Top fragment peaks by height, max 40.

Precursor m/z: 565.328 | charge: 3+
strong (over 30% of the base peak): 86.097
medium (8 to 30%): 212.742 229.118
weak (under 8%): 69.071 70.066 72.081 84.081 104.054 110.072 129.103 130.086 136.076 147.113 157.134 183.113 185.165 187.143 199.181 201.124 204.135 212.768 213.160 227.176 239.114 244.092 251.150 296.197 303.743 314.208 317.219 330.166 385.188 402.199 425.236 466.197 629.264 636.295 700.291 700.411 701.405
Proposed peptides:
- IDLTLHTAKPGMVIGK - probable
Mods: none; Formula: C76H132N20O21S; Share of listed intensity explained: 76%; Source protein: Small ribosomal subunit protein uS3 (rpsC, A0A3F3H220); Location: 65-80; Taxon: Fructobacillus tropaeoli
Assignments: immonium L/I 86.097, b2 229.118, immonium P 70.066, a2 201.124, y2 204.135, internal-VI-CO 185.165, y1-H2O 129.103, immonium H 110.072, y7 701.405, immonium K-NH3 84.081, internal-VI 213.160, y1 147.113, immonium V 72.081, y3 317.219, y1-NH3 130.086, internal-LH 251.150, internal-HT 239.114, a3 314.208, internal-DLT 330.166, internal-PGMV 385.188, b4-H2O 425.236, immonium M 104.054

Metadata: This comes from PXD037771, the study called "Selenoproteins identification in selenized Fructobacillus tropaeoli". organism=Fructobacillus tropaeoli. Cell-free extract separated by SEC (Superdex 200) with ICP-MS detection of Se; main peak collected, reduced (DTT), alkylated (iodoacetamide), trypsin digested on filter; nanoLC C18 90 min gradient, Q Exactive HF MS/MS. Sample conditions: strain: CRL 2034; material: cell-free extract; medium: MRSf; time: 24 h growth; extract: size-exclusion chromatography selenium peak fraction, trypsin digest. Peptides were produced with trypsin as the protease. Which instrument and fragmentation? Q Exactive HF and HCD.